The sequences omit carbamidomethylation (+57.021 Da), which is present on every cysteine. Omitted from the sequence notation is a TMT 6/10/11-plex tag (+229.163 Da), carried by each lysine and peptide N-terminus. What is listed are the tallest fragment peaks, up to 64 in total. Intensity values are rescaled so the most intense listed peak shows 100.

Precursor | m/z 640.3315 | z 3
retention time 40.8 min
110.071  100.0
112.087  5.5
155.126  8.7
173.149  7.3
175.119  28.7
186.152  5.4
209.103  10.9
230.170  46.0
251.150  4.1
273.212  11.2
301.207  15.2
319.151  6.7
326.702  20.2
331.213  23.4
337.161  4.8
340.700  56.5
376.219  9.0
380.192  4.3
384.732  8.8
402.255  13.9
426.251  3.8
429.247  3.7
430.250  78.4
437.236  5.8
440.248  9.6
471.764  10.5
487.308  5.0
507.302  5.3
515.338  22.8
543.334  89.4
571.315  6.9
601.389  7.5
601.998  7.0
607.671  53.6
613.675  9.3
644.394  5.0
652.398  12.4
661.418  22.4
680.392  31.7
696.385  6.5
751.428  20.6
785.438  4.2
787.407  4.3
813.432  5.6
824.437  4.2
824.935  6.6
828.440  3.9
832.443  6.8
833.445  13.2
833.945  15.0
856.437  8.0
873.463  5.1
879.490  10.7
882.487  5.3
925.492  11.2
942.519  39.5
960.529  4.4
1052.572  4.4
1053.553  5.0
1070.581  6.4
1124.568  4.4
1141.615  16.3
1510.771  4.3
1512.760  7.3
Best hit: AEIHAQPS[+79.9663]DKER
Estimated confidence: secure
Elemental formula: C73[13C]8H134N21[15N]2O28P | Mass error: +0.6 ppm | Explained intensity: 78% | Cleavages seen: 8 of 11 | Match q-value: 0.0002 | Observed mass: 1917.973 Da | Stretches of unproven order: P7-D9, K10-E11
Matched peaks: imm H (110.07), b(3) (543.33), b(2) (430.25), b(4)^2+ (340.70), parent-98^3+ (607.67), whole tag (230.17), y(6)-98 (942.52), b(4) (680.39), y(1) (175.12), y(3)^2+ (331.21), a(3) (515.34), y(3) (661.42), b(5) (751.43), y(8)-98 (1141.62), b(1) (301.21), a(2) (402.26), a(4) (652.40), a(1) (273.21), internal HA (209.10), b(6) (879.49), y(6)-98^2+ (471.76), b(6)^2+ (440.25), b(5)^2+ (376.22), y(8)-98^2+ (571.32), y(10)-98^2+ (696.39), y(7)-98 (1070.58), imm R-17 (112.09), y(3)-17 (644.39), internal KE (487.31), internal HAQ (337.16), internal EIH (380.19), internal IH (251.15)

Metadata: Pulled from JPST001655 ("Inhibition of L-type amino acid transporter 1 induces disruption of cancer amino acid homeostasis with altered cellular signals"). Sample organism: Homo sapiens. Recorded for this sample: material: biliary tract cancer cells; strain: KKU-100; time: 15 min; extract: Fe(III)-IMAC phosphopeptide enrichment. The sample was digested using trypsin. Spectra were acquired on Q Exactive.